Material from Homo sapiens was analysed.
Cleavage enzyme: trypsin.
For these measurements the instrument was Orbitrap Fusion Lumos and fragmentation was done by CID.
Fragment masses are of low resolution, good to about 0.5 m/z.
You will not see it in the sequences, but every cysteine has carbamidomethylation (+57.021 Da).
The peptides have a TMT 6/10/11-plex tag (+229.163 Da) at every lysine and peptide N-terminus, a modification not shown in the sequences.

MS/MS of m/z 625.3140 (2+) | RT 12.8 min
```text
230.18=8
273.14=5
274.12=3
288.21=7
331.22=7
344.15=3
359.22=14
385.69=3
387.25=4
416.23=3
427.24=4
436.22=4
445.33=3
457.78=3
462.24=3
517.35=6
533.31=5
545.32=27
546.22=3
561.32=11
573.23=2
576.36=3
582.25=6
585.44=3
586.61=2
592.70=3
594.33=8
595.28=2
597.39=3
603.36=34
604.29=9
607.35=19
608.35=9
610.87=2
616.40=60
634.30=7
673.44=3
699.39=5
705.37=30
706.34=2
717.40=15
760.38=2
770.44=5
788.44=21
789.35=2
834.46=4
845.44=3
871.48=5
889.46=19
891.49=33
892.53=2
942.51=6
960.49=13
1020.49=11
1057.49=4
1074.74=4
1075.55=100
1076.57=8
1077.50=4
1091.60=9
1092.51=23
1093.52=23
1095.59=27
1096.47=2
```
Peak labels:
y4+: 462.24
y5+: 533.31
y6+: 634.30
y7+: 705.37
y8+: 834.46
y9+: 891.49
b1+: 359.22
b2+: 416.23
b3+: 545.32
b5+: 717.40
b6+: 788.44
b7+: 889.46
b8+: 960.49
b9+: 1075.55
y2-NH3+: 273.14
y3-NH3+: 344.15
y4-NH3+: 445.33
b5-H2O+: 699.39
b6-H2O+: 770.44
b7-H2O+: 871.48
b8-H2O+: 942.51
b9-H2O+: 1057.49
a1+: 331.22
a3+: 517.35
b3+ iso1: 546.22
y7+ iso1: 706.34
b6+ iso1: 789.35
y9+ iso1: 892.53
b9+ iso1: 1076.57
Leading candidate: EGEATATADR
Assignment confidence: 99%
Other possibilities: none
Formula: C47[13C]4H85N14[15N]O21; Calculated monoisotopic mass: 1248.6149 Da; Precursor error: -1.2 ppm; Matched intensity: 53%; Organism: Homo sapiens; Precursor neutral mass: 1248.613 Da; Order not shown by the fragments: none